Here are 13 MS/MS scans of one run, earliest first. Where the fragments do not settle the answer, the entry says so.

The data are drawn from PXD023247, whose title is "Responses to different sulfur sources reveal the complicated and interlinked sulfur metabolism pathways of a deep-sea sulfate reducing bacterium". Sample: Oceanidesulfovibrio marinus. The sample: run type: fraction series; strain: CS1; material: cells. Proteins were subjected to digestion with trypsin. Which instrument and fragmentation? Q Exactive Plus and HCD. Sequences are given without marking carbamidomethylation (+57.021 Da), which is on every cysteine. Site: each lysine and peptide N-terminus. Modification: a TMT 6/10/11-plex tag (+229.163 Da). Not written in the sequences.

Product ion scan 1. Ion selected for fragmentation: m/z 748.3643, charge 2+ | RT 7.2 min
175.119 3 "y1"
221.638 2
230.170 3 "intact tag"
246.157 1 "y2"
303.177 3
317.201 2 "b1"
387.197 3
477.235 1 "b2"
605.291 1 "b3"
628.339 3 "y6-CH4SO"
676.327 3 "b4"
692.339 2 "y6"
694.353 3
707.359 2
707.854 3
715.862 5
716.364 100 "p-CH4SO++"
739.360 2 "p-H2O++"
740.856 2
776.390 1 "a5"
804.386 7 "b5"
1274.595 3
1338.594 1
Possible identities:
- SCQAQPTTM(ox)AR (probable, 90%)
Precursor mass error: +1.2 ppm
Source protein: Kappa-casein (CSN3, P02668)
Species: Bos taurus
Observed mass: 1494.714 Da

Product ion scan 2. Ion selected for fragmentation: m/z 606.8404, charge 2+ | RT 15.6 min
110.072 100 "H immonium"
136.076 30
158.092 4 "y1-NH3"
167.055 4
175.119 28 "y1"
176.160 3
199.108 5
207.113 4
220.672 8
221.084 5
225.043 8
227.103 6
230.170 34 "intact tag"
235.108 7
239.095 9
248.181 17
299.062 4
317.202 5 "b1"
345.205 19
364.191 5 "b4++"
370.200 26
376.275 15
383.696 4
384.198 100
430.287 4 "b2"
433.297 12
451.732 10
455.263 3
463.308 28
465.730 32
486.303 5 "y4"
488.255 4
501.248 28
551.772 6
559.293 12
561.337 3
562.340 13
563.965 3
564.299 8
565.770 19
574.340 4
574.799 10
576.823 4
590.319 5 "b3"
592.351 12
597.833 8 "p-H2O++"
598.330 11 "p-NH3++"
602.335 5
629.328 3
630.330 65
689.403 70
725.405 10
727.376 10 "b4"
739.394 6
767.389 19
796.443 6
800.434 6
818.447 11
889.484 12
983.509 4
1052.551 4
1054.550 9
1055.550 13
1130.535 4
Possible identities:
- SLCHPLTR (probable, 95%)
Precursor mass error: +1.2 ppm
Source protein: Fumarate hydratase (DQK91_21630, A0A6M4X9S3)
Species: Oceanidesulfovibrio marinus
Observed mass: 1211.666 Da
Apparently also in the isolation window: EEAAHYAEPESK, 3+, precursor 606.98. Ions: y1 376.275, y2 463.308, b2 488.255, b3 559.293, y3 592.351, b4 630.330, y4 689.403, b5 767.389, y5 818.447, y6 889.484, y7 1052.551, b8 1130.535

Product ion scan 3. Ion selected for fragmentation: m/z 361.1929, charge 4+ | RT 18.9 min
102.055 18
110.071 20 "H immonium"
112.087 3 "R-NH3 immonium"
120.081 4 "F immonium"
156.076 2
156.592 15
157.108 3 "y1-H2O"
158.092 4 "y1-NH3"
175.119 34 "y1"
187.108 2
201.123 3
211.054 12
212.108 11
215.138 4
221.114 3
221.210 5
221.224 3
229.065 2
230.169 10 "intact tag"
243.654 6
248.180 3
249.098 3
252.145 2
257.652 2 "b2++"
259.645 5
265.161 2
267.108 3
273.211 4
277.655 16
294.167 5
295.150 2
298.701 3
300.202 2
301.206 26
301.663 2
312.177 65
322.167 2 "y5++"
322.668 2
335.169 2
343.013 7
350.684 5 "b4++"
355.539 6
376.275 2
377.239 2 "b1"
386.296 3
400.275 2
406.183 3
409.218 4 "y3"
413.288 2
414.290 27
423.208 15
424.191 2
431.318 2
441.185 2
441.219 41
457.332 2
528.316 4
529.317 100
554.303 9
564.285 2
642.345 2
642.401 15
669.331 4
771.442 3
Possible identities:
- FHADVPHAYR (probable, 90%)
Precursor mass error: -2.8 ppm
Observed mass: 1440.742 Da

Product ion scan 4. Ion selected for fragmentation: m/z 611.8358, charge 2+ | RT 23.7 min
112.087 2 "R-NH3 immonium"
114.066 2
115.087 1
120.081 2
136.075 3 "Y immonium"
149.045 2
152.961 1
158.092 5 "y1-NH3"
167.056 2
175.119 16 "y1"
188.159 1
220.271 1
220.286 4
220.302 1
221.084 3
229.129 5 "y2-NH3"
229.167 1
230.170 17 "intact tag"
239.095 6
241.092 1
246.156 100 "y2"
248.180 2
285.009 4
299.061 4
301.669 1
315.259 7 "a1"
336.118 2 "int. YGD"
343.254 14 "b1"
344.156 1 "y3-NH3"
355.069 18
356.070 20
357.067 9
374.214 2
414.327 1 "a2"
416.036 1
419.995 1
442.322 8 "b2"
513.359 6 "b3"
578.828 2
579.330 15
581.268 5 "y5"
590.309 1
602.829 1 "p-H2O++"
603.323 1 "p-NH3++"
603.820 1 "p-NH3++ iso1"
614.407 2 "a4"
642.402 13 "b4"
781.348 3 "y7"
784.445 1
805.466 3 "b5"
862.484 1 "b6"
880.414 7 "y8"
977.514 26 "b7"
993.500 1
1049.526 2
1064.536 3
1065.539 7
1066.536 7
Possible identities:
- IVAEYGDAR (confident, 99%)
Precursor mass error: +1.1 ppm
Observed mass: 1221.657 Da

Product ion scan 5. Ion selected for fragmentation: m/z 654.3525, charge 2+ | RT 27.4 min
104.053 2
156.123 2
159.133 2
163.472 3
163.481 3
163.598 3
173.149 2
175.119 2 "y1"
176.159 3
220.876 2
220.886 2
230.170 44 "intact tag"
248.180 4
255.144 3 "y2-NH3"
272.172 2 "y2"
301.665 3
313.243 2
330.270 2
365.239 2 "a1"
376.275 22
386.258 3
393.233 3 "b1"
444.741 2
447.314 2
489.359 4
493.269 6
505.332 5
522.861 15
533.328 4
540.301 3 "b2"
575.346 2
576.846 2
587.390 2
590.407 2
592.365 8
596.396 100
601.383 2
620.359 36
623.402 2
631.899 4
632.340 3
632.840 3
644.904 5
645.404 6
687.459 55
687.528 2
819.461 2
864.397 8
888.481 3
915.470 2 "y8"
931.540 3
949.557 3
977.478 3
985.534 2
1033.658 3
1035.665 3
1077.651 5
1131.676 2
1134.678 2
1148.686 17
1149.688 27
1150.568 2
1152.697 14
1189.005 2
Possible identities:
- YFNPPSTPR (probable, 90%)
Precursor mass error: +2.4 ppm
Source protein: Histone deacetylase (DQK91_07335, A0A6P1ZJ03)
Species: Oceanidesulfovibrio marinus
Observed mass: 1306.690 Da

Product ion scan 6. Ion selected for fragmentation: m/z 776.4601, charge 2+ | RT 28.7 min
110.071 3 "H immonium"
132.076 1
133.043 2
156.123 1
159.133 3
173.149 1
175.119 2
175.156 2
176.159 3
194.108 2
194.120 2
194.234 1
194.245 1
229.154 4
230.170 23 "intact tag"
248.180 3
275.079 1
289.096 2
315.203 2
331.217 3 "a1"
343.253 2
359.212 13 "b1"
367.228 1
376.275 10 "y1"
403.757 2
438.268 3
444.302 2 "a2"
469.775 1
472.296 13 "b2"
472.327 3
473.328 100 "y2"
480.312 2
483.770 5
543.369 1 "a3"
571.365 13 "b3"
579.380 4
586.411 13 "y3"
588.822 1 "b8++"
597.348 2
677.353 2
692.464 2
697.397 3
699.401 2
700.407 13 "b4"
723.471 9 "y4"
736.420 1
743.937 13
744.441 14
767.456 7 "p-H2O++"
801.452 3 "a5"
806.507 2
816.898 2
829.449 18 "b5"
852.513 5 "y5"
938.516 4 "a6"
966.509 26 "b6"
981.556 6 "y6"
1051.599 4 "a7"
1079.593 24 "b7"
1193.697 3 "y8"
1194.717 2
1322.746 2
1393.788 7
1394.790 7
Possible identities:
- ELVEEHLPK (confident, 99%)
Precursor mass error: -1.1 ppm
Source protein: TlpA family protein disulfide reductase (DQK91_07265, A0A6P1ZIT4)
Species: Oceanidesulfovibrio marinus
Observed mass: 1550.906 Da

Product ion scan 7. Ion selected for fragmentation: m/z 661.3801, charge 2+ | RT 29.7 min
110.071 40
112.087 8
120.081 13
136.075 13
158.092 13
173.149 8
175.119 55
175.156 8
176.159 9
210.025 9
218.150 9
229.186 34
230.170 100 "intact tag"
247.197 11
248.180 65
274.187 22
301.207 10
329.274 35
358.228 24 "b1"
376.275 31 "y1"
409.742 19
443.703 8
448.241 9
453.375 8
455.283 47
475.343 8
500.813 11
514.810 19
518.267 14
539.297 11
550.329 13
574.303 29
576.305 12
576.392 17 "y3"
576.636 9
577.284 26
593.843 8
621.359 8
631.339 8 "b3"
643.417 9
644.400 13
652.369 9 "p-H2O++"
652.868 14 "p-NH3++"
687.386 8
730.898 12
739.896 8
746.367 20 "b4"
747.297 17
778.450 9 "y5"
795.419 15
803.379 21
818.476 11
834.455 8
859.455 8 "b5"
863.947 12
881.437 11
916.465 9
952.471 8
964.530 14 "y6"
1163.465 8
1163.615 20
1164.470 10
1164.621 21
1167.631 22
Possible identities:
- QWSDLSK (probable, 90%)
Precursor mass error: +1.0 ppm
Observed mass: 1320.746 Da

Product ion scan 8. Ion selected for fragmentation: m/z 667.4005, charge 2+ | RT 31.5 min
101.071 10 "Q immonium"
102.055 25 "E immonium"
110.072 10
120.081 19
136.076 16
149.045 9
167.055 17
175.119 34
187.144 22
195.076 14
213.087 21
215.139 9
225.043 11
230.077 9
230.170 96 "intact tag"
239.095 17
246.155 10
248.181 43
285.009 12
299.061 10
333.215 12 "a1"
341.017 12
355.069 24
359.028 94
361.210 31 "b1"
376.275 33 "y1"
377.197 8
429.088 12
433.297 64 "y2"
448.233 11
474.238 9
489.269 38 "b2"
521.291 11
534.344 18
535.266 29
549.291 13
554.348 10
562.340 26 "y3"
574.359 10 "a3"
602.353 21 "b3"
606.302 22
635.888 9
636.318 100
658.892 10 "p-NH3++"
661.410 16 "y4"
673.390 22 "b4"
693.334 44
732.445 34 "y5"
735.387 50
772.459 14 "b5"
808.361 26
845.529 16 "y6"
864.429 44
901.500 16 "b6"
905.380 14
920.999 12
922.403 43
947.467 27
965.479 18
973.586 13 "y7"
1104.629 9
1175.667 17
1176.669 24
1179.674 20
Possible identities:
- MQIAVEGK (confident, 99%)
Precursor mass error: +1.8 ppm
Source protein: Threonine--tRNA ligase (thrS, A0ABX6NJM7)
Species: Oceanidesulfovibrio marinus
Observed mass: 1332.786 Da

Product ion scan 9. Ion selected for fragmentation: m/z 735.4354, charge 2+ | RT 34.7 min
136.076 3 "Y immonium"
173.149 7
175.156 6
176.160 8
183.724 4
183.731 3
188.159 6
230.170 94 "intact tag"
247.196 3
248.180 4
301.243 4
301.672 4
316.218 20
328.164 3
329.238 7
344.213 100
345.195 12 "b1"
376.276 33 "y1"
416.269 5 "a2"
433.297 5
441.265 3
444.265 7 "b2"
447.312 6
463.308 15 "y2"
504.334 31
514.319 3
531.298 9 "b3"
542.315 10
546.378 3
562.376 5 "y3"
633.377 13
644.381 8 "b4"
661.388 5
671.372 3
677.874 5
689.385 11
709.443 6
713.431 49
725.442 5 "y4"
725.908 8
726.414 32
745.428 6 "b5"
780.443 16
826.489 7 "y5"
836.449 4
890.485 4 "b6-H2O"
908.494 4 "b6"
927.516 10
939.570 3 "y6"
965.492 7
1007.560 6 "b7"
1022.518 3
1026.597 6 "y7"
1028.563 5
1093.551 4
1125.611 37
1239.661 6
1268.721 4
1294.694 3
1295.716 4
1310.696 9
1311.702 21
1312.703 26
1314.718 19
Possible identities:
- DVSLTYVSK (confident, 99%)
Precursor mass error: +1.3 ppm
Source protein: Uncharacterized protein (DQK91_10590, A0A6P1ZGX4)
Species: Oceanidesulfovibrio marinus
Observed mass: 1468.856 Da
Apparently also in the isolation window: NPTFFEGAK, 2+, precursor 734.92. Ions: b2 441.265, y2 447.312, y3 504.334, b3 542.315, y4 633.377, b4 689.385, y5 780.443, b5 836.449, y6 927.516, b6 965.492, b7 1022.518, y7 1028.563, b8 1093.551, y8 1125.611

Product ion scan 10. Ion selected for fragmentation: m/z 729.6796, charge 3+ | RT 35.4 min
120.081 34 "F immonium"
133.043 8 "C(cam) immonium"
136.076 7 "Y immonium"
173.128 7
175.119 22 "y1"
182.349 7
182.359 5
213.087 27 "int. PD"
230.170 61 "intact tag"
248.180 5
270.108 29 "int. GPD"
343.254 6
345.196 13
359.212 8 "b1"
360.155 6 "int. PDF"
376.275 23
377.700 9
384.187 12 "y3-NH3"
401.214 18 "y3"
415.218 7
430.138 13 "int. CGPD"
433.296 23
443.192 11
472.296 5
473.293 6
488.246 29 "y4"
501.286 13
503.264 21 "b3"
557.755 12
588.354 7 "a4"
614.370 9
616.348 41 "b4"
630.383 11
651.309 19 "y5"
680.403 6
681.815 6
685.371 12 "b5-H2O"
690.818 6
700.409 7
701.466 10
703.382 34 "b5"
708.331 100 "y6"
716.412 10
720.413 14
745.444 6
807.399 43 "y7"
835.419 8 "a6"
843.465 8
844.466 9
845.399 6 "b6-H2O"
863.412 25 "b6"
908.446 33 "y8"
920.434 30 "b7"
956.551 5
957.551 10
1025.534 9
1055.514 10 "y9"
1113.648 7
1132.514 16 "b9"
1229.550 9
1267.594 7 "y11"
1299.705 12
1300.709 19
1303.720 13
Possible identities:
- ESGLSCGPDFTVGYSPER (confident, 99%)
Precursor mass error: +0.8 ppm
Source protein: Nucleotide sugar dehydrogenase (DQK91_13895, A0A6P1ZHS2)
Species: Oceanidesulfovibrio marinus
Observed mass: 2186.017 Da

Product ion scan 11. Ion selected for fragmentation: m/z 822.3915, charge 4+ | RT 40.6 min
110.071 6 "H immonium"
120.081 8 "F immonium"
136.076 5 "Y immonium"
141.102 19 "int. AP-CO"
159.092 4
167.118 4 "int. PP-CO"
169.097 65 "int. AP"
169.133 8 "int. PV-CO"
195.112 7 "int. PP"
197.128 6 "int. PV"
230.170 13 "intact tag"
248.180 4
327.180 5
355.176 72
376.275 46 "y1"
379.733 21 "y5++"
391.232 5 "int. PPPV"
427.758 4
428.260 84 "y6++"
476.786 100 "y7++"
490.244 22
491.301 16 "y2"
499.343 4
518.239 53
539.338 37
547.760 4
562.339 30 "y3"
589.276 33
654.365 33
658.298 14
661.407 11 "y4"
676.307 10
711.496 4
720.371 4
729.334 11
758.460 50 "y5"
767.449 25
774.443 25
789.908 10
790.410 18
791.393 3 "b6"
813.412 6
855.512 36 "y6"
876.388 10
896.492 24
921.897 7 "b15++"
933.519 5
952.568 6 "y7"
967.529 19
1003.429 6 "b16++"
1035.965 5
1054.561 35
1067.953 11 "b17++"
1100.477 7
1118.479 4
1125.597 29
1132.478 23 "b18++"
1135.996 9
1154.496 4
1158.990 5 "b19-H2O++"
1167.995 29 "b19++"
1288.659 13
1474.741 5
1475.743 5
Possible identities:
- SMTGGQGTFAM(ox)EFDHYEEAPPPVADK (likely, 80%)
- SM(ox)TGGQGTFAMEFDHYEEAPPPVADK (unlikely, 10%)
Localization is not certain.
Source protein: Elongation factor G (fusA, A0A6P1ZPD8)
Species: Oceanidesulfovibrio marinus
Observed mass: 3285.537 Da

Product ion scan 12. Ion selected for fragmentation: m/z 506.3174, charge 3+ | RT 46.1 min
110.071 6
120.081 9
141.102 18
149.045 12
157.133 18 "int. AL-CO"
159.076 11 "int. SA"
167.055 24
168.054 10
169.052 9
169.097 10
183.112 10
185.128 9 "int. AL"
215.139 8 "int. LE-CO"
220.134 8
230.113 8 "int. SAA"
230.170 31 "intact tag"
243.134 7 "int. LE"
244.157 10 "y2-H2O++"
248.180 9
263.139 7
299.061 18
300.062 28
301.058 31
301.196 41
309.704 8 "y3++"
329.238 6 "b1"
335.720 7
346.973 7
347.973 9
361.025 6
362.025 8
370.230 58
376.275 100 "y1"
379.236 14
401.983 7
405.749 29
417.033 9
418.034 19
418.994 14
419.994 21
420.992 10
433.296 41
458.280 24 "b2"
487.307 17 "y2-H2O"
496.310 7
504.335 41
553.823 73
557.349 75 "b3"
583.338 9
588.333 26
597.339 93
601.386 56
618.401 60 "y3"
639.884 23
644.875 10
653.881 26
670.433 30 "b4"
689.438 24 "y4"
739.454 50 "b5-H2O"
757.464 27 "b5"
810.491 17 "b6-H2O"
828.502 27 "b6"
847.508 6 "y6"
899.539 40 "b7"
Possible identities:
- VEVISAALEK (confident, 99%)
Precursor mass error: +1.7 ppm
Observed mass: 1515.930 Da

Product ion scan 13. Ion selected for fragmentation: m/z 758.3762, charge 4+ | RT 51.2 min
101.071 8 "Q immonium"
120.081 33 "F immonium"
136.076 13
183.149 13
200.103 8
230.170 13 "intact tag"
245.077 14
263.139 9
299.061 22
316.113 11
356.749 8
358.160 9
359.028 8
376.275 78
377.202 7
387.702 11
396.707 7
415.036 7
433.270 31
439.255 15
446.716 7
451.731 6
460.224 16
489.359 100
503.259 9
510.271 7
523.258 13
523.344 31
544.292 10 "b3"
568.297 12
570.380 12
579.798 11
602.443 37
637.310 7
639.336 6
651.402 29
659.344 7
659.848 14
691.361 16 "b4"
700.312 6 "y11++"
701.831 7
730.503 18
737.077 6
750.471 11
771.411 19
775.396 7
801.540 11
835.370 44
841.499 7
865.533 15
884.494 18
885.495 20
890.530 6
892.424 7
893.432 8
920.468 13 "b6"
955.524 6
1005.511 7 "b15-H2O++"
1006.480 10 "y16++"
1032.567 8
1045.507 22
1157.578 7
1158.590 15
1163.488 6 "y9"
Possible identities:
- QEGFTQVALLWEHVCNAETFHER (probable, 90%)
Precursor mass error: +3.3 ppm
Source protein: Rubrerythrin (DQK91_18450, A0A6P1ZBI9)
Species: Oceanidesulfovibrio marinus
Observed mass: 3029.476 Da
Apparently also in the isolation window: DDPTLLFTNAGM(ox)VQFK, 3+, precursor 757.75. Ions: y1 376.275, b2 460.224, y2 523.344, y3 651.402, y4 750.471, b5 771.411, b6 884.494